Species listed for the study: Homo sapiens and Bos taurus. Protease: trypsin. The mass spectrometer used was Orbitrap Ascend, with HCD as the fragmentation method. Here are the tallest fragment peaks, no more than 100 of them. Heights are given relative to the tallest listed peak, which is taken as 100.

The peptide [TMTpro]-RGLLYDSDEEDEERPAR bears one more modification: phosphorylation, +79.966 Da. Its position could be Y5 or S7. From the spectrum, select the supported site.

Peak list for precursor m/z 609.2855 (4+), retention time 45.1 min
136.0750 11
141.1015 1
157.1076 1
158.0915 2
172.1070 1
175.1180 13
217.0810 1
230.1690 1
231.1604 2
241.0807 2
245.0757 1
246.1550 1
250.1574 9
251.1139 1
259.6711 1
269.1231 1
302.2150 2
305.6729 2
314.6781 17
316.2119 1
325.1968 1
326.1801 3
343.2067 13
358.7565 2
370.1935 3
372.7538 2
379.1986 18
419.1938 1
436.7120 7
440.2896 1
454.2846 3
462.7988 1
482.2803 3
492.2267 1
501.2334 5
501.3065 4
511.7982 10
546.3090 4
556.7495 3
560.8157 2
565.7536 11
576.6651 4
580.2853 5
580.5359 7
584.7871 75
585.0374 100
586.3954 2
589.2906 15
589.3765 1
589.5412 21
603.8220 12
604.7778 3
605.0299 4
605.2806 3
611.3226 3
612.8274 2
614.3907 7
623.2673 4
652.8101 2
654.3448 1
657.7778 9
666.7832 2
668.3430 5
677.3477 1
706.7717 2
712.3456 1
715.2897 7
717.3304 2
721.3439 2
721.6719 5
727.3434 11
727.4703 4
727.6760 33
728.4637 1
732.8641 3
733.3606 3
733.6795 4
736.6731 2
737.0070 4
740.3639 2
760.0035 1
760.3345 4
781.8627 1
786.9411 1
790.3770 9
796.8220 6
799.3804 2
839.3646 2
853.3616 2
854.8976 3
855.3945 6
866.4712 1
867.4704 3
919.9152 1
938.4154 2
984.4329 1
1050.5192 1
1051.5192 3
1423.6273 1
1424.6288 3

It is S7, and not Y5, that fits b5++ at 454.2846, b6++ at 511.7982 and y11++ at 706.7717. Localized to S7: [TMTpro]-RGLLYDS[Phospho]DEEDEERPAR.

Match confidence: 99%
Peak identities:
m/z 136.0750: immonium Y
m/z 157.1076: y1-H2O
m/z 158.0915: y1-NH3
m/z 172.1070: y3++
m/z 175.1180: y1
m/z 217.0810: internal DE-CO
m/z 231.1604: b1++
m/z 245.0757: internal DE
m/z 246.1550: y2
m/z 250.1574: y4++
m/z 259.6711: b2++
m/z 305.6729: y5-H2O++
m/z 314.6781: y5++
m/z 316.2119: b3++
m/z 325.1968: y3-H2O
m/z 326.1801: y3-NH3
m/z 343.2067: y3
m/z 370.1935: y6-H2O++
m/z 372.7538: b4++
m/z 379.1986: y6++
m/z 436.7120: y7++
m/z 454.2846: b5++
m/z 482.2803: y4-NH3
m/z 492.2267: y8-H2O++
m/z 501.2334: y8++
m/z 501.3065: b2-NH3
m/z 511.7982: b6++
m/z 546.3090: b7-H3PO4++
m/z 556.7495: y9-H2O++
m/z 565.7536: y9++
m/z 584.7871: p-H3PO4++++
m/z 585.0374: p-H3PO4++++ M+1
m/z 603.8220: b8-H3PO4++
m/z 604.7778: p-H2O++++
m/z 605.0299: p-NH3++++
m/z 605.2806: p-NH3++++ M+1
m/z 611.3226: y5-NH3
m/z 614.3907: b3-NH3
m/z 623.2673: y10++
m/z 652.8101: b8++
m/z 657.7778: y11-H3PO4++
m/z 668.3430: b9-H3PO4++
m/z 706.7717: y11++
m/z 715.2897: y12-H3PO4++
m/z 717.3304: b9++
m/z 727.4703: b4-NH3
m/z 732.8641: b10-H3PO4++
m/z 733.3606: b10-H3PO4++ M+1
m/z 740.3639: y6-NH3
m/z 790.3770: b11-H3PO4++
m/z 796.8220: y13-H3PO4++
m/z 839.3646: b11++
m/z 853.3616: y14-H3PO4++
m/z 854.8976: b12-H3PO4++
m/z 855.3945: y7-NH3
m/z 938.4154: y16-H3PO4++
m/z 984.4329: y8-NH3